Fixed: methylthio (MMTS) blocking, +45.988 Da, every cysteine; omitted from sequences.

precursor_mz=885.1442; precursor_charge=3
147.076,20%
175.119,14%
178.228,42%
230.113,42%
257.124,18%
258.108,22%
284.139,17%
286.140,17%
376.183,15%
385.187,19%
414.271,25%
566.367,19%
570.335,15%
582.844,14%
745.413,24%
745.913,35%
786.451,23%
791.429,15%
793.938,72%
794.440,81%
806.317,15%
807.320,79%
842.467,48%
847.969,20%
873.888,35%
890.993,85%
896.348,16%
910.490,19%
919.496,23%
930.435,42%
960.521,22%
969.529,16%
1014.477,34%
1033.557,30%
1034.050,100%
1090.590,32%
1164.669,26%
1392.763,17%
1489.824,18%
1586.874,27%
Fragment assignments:
147.076,y1 +Q
376.183,y3 +TQ
230.113,b2 +TQ
919.496,b16++
1033.557,b18++ +VE
257.124,y2-H2O
258.108,y2-NH3
910.490,b16-H2O++
960.521,b17-NH3++
Interpretation: TQLEHILLRPDTYIGSVELVTQQ - weak

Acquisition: The sample comes from Mus musculus. Sample conditions: strain: TSGFP trophoblast stem cell line; material: trophoblast stem cells; genotype: Tbl1x-3xFlag overexpression; treatment: PD0325901; dose: 3 µM; extract: anti-FLAG co-immunoprecipitation of nuclear extract, on-bead digest; method: Orbitrap Fusion Lumos. Proteins were subjected to digestion with trypsin. The data were collected using HCD fragmentation.